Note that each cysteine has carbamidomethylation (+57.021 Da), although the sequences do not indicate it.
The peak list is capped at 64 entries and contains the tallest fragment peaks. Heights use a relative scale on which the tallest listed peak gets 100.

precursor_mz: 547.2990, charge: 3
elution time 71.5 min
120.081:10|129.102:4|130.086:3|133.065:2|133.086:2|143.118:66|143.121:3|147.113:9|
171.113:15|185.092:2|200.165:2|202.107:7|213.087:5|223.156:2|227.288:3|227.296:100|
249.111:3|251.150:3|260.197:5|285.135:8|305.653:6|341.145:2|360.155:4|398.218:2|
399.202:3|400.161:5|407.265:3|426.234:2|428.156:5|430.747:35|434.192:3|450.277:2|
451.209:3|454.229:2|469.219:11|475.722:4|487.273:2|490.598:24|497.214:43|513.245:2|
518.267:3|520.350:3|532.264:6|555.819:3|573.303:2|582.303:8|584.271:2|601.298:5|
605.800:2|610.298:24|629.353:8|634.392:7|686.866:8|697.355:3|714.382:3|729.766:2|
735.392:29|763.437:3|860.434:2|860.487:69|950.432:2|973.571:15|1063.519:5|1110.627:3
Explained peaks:
147.113: y1
260.197: y2
407.265: y3
520.350: y4
634.392: y5
763.437: y6
860.487: y7
430.747: y7²⁺
973.571: y8
1110.627: y9
555.819: y9²⁺
629.353: y10²⁺
686.866: y11²⁺
735.392: y12²⁺
490.598: y12³⁺
171.113: b2
129.102: y1-H2O
130.086: y1-NH3
143.118: a2
185.092: internal-PD-CO
213.087: internal-PD
223.156: internal-HI-CO
251.150: internal-HI
285.135: internal-FH
341.145: internal-PEN
360.155: internal-PDF
398.218: internal-FHI
400.161: internal-DFH
454.229: internal-IPEN
497.214: internal-PDFH
513.245: internal-DFHI
601.298: internal-PENLF
610.298: internal-PDFHI
714.382: internal-PENLFL
120.081: immonium F
Assignment: GLPDFHIPENLFLK (prob. 99%)
Elemental formula: C79H118N18O20; Explained intensity: 68%; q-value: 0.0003; Protein: Apolipoprotein B-100 (APOB, P04114); Organism: Homo sapiens; Observed mass: 1638.875 Da; Cleavage: one end was not made by the enzyme

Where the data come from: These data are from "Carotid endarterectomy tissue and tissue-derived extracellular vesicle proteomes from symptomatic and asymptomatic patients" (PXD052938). The sample was sourced from Homo sapiens. Proteolytic enzyme: trypsin. Tandem mass spectra were obtained on Orbitrap Exploris 480 by means of HCD fragmentation.